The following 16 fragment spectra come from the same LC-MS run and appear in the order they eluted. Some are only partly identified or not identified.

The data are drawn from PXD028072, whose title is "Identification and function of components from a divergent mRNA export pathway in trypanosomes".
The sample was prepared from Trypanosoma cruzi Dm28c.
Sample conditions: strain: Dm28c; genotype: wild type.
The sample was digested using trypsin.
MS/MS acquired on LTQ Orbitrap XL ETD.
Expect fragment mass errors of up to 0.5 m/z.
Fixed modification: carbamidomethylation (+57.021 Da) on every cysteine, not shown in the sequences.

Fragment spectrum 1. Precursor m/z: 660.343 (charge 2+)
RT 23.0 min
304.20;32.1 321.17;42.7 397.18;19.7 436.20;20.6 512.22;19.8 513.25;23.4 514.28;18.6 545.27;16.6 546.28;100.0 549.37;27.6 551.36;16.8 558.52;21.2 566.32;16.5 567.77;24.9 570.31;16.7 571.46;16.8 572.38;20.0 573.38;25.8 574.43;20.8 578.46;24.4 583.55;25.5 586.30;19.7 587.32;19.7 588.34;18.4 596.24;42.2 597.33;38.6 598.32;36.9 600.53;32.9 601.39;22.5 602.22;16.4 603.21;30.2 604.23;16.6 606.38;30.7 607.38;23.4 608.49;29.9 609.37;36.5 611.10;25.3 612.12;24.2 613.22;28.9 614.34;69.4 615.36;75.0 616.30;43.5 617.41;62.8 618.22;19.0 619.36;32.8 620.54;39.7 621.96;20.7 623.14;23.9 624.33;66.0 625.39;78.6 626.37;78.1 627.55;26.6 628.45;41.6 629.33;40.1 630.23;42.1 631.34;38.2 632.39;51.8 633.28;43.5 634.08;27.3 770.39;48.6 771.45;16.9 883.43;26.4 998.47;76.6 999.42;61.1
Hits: {"INQREEIDSSK at M+1": 0.90}
Source protein: Uncharacterized protein (TCDM_07495, V5DAE9) | Location: 351-361
Marked peaks: y3 321.17; y4 436.20; b4 512.22; y9++ 546.28; y5 549.37; y10++ 603.21; b6 770.39; b6 M+1 771.45; b7 883.43; b8 998.47; b8 M+1 999.42

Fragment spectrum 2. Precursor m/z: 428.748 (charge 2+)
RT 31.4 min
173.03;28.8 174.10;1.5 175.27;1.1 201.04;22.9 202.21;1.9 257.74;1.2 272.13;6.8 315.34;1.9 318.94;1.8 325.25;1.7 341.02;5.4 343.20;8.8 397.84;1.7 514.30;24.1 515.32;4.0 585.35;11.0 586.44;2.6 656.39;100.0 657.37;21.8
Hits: {"TVAAPIER": 0.80}
Marked peaks: a2 173.03; b2 201.04; b3 272.13; b4 343.20; y4 514.30; y4 M+1 515.32; y5 585.35; y5 M+1 586.44; y6 656.39; y6 M+1 657.37

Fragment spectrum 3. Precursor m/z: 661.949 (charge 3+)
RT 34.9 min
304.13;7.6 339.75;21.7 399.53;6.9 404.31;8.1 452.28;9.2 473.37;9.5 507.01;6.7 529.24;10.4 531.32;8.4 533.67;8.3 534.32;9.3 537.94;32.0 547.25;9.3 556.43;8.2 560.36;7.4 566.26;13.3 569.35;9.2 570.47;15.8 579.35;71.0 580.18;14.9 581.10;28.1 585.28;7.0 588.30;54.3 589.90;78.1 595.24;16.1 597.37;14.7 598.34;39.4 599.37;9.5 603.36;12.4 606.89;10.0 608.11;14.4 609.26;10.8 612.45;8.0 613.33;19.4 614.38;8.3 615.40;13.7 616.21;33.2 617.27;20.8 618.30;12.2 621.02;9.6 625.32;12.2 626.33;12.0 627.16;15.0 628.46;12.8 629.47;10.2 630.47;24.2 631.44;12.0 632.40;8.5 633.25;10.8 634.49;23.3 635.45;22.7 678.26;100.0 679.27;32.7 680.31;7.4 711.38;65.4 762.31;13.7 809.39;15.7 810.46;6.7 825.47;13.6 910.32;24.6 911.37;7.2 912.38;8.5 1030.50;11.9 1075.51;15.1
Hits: {"[Formyl]-HRYPSM[Oxidation]EETMPENYR": 0.20, "HRYPS[Formyl]M[Oxidation]EETMPENYR": 0.15}
The peaks do not settle the modification site.
Marked peaks under the best match: b2-H2O 304.13; y5++ 339.75; y3 452.28; b7++ 473.37; b8++ 537.94; b9-H2O++ 579.35; y4 581.10; b9++ 588.30; y5 678.26; y5 M+1 679.27; y6 809.39; y6 M+1 810.46; y7 910.32; y7 M+1 911.37

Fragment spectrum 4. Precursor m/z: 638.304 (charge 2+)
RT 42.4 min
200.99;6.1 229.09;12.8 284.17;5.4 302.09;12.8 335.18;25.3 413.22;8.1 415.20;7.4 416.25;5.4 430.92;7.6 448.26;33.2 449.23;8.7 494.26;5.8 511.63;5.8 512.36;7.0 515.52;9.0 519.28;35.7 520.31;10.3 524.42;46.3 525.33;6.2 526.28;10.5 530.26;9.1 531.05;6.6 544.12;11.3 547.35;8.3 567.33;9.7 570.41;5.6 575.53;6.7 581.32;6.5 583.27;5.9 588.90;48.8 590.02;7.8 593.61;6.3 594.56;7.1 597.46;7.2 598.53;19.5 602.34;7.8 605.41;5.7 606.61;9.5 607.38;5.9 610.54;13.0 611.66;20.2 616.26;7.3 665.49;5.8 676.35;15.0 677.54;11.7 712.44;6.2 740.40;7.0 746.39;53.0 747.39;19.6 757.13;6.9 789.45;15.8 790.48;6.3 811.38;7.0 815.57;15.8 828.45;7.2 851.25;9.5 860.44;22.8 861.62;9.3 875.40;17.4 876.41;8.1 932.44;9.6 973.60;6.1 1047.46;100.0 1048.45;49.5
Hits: {"VEN[Deamidated]GELNALCR": 0.99}
Source protein: Uncharacterized protein (TCDM_01567, V5BYJ2) | Location: 161-171
Marked peaks: b2 229.09; y2 335.18; y3 448.26; y3 M+1 449.23; y4 519.28; y4 M+1 520.31; y9++ 524.42; b5 530.26; y10++ 588.90; y5-NH3 616.26; b7-NH3 740.40; y6 746.39; y6 M+1 747.39; b8-NH3 811.38; b8 828.45; y7 875.40; y7 M+1 876.41; y8 932.44; y9 1047.46; y9 M+1 1048.45

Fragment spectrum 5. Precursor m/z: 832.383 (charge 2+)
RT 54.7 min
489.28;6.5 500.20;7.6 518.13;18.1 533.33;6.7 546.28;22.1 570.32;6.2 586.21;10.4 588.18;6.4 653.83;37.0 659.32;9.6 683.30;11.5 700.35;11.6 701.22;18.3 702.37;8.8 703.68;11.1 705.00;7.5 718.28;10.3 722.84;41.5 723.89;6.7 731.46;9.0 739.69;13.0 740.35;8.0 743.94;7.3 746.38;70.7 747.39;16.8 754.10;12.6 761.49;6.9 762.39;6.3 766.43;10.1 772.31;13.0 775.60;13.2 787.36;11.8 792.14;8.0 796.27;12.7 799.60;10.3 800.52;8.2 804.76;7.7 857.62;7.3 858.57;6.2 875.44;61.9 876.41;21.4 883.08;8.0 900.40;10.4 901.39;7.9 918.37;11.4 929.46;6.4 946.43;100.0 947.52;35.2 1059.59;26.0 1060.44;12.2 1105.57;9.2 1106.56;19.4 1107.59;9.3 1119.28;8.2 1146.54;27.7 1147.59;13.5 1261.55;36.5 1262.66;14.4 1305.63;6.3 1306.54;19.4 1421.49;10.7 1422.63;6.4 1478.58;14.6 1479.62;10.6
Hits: {"NAGCDSLAESLGNLS[Formyl]K": 0.85}
Source protein: Gim5A protein (TCDM_00118, V5BTC6) | Location: 35-50
Marked peaks: y4 489.28; b5-H2O 500.20; b5 518.13; y5 546.28; b6-NH3 588.18; y6 659.32; b7-NH3 701.22; b7-NH3 M+1 702.37; b7 718.28; y7 746.38; y7 M+1 747.39; b8-NH3 772.31; y15++ 775.60; y8 875.44; y8 M+1 876.41; b9-H2O 900.40; b9 918.37; y9-NH3 929.46; y9 946.43; y9 M+1 947.52; y10 1059.59; y10 M+1 1060.44; y11 1146.54; y11 M+1 1147.59; y12 1261.55; y12 M+1 1262.66; y13 1421.49; y13 M+1 1422.63; y14 1478.58; y14 M+1 1479.62

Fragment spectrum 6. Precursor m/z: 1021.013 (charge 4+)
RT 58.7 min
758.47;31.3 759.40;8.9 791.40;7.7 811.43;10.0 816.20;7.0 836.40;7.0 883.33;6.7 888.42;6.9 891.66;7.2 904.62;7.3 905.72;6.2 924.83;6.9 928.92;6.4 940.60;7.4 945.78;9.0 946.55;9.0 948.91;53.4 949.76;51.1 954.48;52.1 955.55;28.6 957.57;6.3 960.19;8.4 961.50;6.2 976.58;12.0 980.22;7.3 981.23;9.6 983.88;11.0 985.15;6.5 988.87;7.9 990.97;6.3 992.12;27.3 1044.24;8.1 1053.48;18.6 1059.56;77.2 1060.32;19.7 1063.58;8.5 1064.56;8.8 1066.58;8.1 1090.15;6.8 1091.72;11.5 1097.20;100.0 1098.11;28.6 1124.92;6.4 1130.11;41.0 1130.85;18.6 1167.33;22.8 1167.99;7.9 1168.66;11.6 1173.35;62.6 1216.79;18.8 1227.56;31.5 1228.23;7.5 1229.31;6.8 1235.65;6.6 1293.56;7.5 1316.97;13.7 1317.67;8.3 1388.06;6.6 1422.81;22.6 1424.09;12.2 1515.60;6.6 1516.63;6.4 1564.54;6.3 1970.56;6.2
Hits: {"LASQYEVIDSEPDAEGMLNPRPGKPTDTLPVPFPNQR at M+2": 0.90}
Source protein: Cytochrome c1 (TCDM_07981, V5D9C0) | Location: 69-105
Marked peaks: y6 758.47; y6 M+1 759.40; b7 791.40; y22+++ 811.43; b8 904.62; y26+++ 948.91; y8 954.48; y8 M+1 955.55; y27+++ 992.12; y29+++ 1059.56; y30+++ 1097.20; y31+++ 1130.11; y10 1168.66; y32+++ 1173.35; y22++ 1216.79; y33+++ 1227.56; y24++ 1316.97; y26++ 1422.81

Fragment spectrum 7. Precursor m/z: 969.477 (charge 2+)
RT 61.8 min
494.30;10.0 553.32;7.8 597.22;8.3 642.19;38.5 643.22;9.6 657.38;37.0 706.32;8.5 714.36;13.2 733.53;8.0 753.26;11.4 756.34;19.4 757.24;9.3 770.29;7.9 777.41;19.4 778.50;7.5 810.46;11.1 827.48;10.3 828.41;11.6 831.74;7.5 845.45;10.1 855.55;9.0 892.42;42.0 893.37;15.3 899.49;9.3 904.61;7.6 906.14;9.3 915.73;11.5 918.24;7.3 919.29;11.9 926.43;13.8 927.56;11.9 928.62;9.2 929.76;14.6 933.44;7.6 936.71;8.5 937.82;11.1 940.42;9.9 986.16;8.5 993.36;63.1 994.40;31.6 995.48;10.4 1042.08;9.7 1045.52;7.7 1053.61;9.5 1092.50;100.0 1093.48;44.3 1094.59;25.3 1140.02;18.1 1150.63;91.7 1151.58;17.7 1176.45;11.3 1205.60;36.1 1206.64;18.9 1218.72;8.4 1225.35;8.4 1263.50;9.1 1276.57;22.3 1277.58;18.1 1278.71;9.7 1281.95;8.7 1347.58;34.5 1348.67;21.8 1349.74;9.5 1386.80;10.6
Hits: {"TNCTIAAIVTDACQSIAK at M+1": 0.99}
Source protein: Leucine-rich repeat protein (TCDM_06378, V5BC30) | Location: 319-336
Marked peaks: y6 706.32; b7-H2O 714.36; y7 777.41; y7 M+1 778.50; b8-NH3 828.41; b8 845.45; y8 892.42; y8 M+1 893.37; y17++ 918.24; b9-H2O 926.43; y9 993.36; y9 M+1 994.40; b10 1045.52; y10 1092.50; y10 M+1 1093.48; y11 1205.60; y11 M+1 1206.64; y12 1276.57; y12 M+1 1277.58; y13 1347.58; y13 M+1 1348.67

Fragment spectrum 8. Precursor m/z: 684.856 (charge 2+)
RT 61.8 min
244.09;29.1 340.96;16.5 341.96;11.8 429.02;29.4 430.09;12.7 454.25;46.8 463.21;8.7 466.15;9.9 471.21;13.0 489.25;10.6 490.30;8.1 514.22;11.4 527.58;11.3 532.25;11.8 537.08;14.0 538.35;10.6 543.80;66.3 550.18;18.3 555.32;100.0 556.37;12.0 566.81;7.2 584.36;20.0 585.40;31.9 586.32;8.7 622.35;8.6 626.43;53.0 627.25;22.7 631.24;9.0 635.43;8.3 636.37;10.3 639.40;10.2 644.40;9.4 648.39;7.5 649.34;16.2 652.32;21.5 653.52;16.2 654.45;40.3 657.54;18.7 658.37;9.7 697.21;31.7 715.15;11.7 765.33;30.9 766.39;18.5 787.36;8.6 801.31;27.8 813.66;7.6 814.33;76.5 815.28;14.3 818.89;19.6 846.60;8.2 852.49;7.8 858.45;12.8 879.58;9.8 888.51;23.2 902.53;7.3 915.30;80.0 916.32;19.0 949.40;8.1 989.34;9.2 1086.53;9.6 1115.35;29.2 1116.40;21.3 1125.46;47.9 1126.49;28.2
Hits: {"[Formyl]-SYTTSFVTPIPK": 0.80, "S[Formyl]YTTSFVTPIPK": 0.05}
The peaks do not settle the modification site.
Source protein: Uncharacterized protein (TCDM_06028, V5BCY2) | Location: 131-142
Marked peaks under the best match: y2 244.09; y4 454.25; b4-H2O 463.21; b5-H2O 550.18; y5 555.32; y5 M+1 556.37; y6-H2O 636.37; y6 654.45; b6-H2O 697.21; b6 715.15; y7 801.31; b7 814.33; b7 M+1 815.28; y8 888.51; b8 915.30; b8 M+1 916.32; b10 1125.46; b10 M+1 1126.49

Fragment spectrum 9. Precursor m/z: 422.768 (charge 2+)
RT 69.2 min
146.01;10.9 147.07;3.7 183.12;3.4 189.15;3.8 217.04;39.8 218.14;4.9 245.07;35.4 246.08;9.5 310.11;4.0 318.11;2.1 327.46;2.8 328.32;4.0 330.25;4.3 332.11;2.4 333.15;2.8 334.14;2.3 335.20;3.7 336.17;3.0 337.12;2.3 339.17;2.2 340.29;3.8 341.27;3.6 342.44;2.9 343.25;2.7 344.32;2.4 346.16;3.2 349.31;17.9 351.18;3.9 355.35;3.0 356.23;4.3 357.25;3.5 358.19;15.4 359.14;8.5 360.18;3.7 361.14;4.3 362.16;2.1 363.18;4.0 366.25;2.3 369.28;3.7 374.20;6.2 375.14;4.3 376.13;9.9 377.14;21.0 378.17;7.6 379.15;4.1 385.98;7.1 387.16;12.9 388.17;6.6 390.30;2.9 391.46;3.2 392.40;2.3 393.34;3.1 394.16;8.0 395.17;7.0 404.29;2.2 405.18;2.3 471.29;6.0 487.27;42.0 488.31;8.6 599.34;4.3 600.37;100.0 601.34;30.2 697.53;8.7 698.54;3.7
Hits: {"[Delta:H(2)C(2)]-FALLQVK": 0.50}
Marked peaks: a1 146.01; y1 147.07; a2 217.04; b2 245.07; a3 330.25; y3-H2O 356.23; b3 358.19; y3 374.20; b4 471.29; y4 487.27; y4 M+1 488.31; b5 599.34; y5 600.37; y5 M+1 601.34

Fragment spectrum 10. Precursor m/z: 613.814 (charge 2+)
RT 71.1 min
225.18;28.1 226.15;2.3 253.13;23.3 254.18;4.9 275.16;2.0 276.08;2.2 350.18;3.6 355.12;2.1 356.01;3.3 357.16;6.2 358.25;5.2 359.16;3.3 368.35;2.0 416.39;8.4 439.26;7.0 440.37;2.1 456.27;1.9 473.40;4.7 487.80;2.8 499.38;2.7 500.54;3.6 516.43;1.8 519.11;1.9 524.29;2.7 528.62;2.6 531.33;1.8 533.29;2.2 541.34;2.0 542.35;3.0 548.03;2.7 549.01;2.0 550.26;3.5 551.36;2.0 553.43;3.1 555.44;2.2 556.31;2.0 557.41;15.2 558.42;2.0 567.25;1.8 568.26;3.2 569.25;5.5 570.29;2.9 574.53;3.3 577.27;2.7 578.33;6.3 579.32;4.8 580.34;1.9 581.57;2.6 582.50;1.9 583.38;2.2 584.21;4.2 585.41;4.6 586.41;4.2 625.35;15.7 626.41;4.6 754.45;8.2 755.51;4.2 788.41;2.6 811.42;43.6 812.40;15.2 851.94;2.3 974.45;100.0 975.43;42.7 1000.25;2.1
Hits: {"[Delta:H(2)C(2)]-LLYGEWYTR": 0.65}
Marked peaks: a2 225.18; b2 253.13; b3 416.39; y3 439.26; y3 M+1 440.37; b4 473.40; y7++ 487.80; y4 625.35; y4 M+1 626.41; y5 754.45; y5 M+1 755.51; b6 788.41; y6 811.42; y6 M+1 812.40; y7 974.45; y7 M+1 975.43

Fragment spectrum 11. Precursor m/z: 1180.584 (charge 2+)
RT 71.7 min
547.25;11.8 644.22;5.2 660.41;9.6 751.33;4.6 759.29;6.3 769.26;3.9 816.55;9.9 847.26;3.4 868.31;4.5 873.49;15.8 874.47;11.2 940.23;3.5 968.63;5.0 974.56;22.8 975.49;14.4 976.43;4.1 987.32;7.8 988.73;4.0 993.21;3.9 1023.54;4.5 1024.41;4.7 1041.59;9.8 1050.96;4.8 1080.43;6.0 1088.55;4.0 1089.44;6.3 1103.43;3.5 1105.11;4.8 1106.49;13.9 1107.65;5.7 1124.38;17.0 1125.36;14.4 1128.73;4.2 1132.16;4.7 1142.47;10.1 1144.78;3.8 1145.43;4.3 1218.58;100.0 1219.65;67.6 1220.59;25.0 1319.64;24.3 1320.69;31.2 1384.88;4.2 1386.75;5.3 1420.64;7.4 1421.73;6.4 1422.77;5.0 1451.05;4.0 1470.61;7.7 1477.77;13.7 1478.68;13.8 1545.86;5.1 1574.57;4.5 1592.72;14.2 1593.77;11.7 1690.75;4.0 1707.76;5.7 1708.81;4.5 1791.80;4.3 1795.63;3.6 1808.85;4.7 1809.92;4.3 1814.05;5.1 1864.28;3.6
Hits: {"IFQYTDN[Deamidated]GTTPFTGGVLCVLR": 0.95}
Source protein: C2 domain-containing protein (TCDM_06709, V5BG00) | Location: 285-305
Marked peaks: y4 547.25; y5 660.41; b6-NH3 751.33; y6 759.29; y7 816.55; y8 873.49; y8 M+1 874.47; b8 940.23; y9 974.56; y9 M+1 975.49; b9-H2O 1023.54; b9-NH3 1024.41; y19-H2O++ or b9 1041.59; b10-H2O or y20++ 1124.38; b10 1142.47; y11 1218.58; y11 M+1 1219.65; y12 1319.64; y13 1420.64; y13 M+1 1421.73; b13-NH3 1470.61; y14 1477.77; y14 M+1 1478.68; y15 1592.72; y15 M+1 1593.77; y16-NH3 1690.75; y16 1707.76; y16 M+1 1708.81; y17-NH3 1791.80; y17 1808.85; y17 M+1 1809.92

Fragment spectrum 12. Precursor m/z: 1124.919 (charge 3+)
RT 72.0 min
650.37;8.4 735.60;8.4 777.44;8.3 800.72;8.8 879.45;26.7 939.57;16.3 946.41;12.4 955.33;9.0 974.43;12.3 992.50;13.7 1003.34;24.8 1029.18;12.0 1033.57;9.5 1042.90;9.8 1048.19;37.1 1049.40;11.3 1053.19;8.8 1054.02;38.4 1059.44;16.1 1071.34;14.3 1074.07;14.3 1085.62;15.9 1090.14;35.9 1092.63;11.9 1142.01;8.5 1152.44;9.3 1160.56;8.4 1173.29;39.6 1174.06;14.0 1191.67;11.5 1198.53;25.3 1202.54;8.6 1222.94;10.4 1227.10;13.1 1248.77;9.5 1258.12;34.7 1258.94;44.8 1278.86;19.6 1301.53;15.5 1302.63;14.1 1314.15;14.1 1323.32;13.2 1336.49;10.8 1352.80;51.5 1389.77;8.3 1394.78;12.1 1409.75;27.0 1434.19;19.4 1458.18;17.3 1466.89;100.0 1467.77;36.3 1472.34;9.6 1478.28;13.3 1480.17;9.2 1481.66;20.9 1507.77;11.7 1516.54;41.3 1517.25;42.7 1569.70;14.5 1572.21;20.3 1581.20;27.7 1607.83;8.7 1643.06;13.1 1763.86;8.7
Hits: {"VIQVNDTSAVVQLLEYGNHEGIIPYTEITR at M+1": 0.45, "VIQVN[Deamidated]DTSAVVQLLEYGNHEGIIPYTEITR": 0.25, "VIQ[Deamidated]VNDTSAVVQLLEYGNHEGIIPYTEITR": 0.10}
Marked peaks under the best match: y7 879.45; y16++ 946.41; y8-H2O 974.43; y8 992.50; y17++ 1003.34; y28+++ 1054.02; y18++ 1059.44; y20++ 1173.29; y21++ 1222.94; y22++ 1258.12; y23++ 1301.53; y25++ 1409.75; y26++ 1466.89; y27++ 1516.54

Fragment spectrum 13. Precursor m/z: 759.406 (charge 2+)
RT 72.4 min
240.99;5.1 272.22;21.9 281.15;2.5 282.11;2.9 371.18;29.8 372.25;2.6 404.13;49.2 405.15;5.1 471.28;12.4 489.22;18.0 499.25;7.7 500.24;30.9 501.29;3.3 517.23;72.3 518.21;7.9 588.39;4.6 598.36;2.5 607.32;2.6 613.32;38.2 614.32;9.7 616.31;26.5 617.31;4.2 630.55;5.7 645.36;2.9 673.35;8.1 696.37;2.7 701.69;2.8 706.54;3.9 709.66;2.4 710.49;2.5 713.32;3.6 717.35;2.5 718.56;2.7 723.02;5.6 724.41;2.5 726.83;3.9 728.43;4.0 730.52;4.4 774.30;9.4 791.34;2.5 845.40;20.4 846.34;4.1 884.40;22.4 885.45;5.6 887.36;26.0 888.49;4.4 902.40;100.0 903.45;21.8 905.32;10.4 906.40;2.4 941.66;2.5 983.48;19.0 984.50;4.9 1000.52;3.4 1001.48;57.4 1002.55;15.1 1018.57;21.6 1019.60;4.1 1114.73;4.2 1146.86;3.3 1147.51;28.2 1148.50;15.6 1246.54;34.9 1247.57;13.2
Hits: {"[Delta:H(2)C(2)]-VDYIVGTMIEVPR": 0.90}
Source protein: pyruvate, phosphate dikinase (TCDM_00696, V5BBD4) | Location: 761-773
Marked peaks: b2 240.99; y2 272.22; y3 371.18; y3 M+1 372.25; b3 404.13; b3 M+1 405.15; a4 489.22; b4-H2O 499.25; y4 500.24; b4 517.23; b4 M+1 518.21; a5 588.39; b5-H2O 598.36; y5 613.32; y5 M+1 614.32; b5 616.31; b5 M+1 617.31; a6 645.36; b6 673.35; b7 774.30; y7 845.40; y7 M+1 846.34; y8-H2O 884.40; b8-H2O 887.36; b8-H2O M+1 888.49; y8 902.40; y8 M+1 903.45; b8 905.32; b8 M+1 906.40; y9-H2O 983.48; b9-H2O 1000.52; y9 1001.48; y9 M+1 1002.55; b9 1018.57; b9 M+1 1019.60; b10 1147.51; b10 M+1 1148.50; b11 1246.54; b11 M+1 1247.57

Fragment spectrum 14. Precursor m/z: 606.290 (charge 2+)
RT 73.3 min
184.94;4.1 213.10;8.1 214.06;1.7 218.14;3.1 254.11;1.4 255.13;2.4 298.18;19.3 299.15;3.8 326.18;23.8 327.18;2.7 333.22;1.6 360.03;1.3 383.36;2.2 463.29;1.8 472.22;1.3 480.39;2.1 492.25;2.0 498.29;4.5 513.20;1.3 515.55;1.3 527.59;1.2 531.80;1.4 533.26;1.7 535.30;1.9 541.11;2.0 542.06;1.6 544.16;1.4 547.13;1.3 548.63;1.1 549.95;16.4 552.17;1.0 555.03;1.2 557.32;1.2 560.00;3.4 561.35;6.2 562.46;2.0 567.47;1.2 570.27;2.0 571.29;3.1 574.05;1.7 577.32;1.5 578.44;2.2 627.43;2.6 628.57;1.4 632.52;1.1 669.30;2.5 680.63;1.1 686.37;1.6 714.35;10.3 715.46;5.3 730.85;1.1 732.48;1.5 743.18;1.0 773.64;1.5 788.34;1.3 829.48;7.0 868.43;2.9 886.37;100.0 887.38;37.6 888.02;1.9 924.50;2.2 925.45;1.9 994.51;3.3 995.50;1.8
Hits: {"[Delta:H(2)C(2)]-LWGDSFFDAK": 0.55}
Marked peaks: y2 218.14; a2 298.18; b2 326.18; b3 383.36; b4 498.29; y5 627.43; y5 M+1 628.57; y6 714.35; y6 M+1 715.46; y7 829.48; y8-H2O 868.43; y8 886.37; y8 M+1 887.38; b8 994.51; b8 M+1 995.50

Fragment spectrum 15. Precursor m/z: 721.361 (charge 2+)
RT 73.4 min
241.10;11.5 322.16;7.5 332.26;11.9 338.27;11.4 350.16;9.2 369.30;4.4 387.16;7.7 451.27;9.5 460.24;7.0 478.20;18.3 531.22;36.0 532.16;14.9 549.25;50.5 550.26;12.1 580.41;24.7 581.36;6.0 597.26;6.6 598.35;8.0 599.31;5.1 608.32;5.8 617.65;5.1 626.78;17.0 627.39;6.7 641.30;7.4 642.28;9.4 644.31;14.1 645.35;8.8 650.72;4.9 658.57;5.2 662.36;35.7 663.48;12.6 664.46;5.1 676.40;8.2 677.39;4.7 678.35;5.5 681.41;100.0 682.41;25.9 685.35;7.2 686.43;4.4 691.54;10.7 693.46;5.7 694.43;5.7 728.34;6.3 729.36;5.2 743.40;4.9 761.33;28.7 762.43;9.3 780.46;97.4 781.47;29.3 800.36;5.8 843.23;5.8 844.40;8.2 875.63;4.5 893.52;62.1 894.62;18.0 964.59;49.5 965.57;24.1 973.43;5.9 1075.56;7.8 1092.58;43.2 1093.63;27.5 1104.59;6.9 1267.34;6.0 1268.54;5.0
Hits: {"[Acetyl]-FCQALVTELYR": 0.70}
Marked peaks: a2 322.16; b2-H2O or y5-H2O++ 332.26; y2 338.27; b2 350.16; y3 451.27; b3-H2O 460.24; b3 478.20; b4-H2O 531.22; b4 549.25; b4 M+1 550.26; y4 580.41; y4 M+1 581.36; y10++ 626.78; b5-H2O 644.31; b5 662.36; b5 M+1 663.48; y5 681.41; y5 M+1 682.41; b6-H2O 743.40; b6 761.33; y6 780.46; y6 M+1 781.47; b7-H2O 844.40; y7-H2O 875.63; y7 893.52; y7 M+1 894.62; y8 964.59; y8 M+1 965.57; b8-H2O 973.43; y9-NH3 1075.56; y9 1092.58; y9 M+1 1093.63; b9 1104.59

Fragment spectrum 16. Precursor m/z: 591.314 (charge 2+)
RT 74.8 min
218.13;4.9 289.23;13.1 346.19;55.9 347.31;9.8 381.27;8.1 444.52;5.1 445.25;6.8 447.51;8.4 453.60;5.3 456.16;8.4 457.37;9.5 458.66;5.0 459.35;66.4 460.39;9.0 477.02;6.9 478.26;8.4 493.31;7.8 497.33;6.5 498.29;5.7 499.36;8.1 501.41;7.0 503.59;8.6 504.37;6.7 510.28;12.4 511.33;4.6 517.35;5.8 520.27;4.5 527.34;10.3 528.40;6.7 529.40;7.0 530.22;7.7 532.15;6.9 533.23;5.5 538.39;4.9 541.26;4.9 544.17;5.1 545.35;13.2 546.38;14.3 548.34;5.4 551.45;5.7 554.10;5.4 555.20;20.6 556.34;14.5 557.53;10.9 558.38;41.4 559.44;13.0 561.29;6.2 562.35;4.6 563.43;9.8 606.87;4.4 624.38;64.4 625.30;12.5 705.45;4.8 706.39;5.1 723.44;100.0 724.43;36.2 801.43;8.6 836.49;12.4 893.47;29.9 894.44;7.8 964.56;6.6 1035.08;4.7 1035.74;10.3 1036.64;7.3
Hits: {"[Formyl]-FIGLVNEYAK": 0.90}
Marked peaks: y2 218.13; b2 289.23; b3 346.19; y3 381.27; y8++ 447.51; b4 459.35; b4 M+1 460.39; y4-NH3 493.31; y4 510.28; y4 M+1 511.33; b5 558.38; b5 M+1 559.44; y5 624.38; y5 M+1 625.30; y6-H2O 705.45; y6-NH3 706.39; y6 723.44; y6 M+1 724.43; b7 801.43; y7 836.49; y8 893.47; y8 M+1 894.44; b8 964.56